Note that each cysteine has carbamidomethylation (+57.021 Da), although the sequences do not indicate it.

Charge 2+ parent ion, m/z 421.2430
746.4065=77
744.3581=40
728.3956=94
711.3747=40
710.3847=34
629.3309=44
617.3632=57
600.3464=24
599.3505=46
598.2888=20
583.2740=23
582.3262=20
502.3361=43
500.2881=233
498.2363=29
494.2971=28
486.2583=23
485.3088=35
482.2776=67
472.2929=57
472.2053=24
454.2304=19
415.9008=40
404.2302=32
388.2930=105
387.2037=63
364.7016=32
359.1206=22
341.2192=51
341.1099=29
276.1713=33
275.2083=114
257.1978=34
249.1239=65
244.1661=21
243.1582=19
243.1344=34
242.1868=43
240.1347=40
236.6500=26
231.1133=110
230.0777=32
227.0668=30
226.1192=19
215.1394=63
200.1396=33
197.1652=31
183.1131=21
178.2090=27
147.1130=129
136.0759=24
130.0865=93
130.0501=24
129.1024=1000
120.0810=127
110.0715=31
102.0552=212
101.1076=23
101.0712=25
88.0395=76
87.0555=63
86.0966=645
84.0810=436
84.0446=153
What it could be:
* [-17.0265]-QLN[+0.9840]NLKK (0.95)
Elemental formula: C37H64N10O12
Calculated mass: 840.4705 Da
Error: +1.1 ppm
Measured neutral mass: 840.471 Da
Residues the ladder does not order: Q1-L2
Ions assigned: [(147.1130, "y1"), (275.2083, "y2"), (388.2930, "y3"), (502.3361, "y4"), (617.3632, "y5"), (129.1024, "y1-H2O"), (130.0865, "y1-NH3"), (257.1978, "y2-H2O"), (485.3088, "y4-NH3"), (243.1582, "y4-NH3^2"), (84.0446, "a1"), (84.0810, "imm K-NH3"), (86.0966, "imm L/I"), (87.0555, "imm N"), (101.0712, "imm Q"), (101.1076, "imm K")]

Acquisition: The sample was sourced from Borreliella burgdorferi. The sample: run type: fraction series; strain: B31-5A4; extract: total proteome, high pH reversed-phase fractionation; fraction: fraction 1.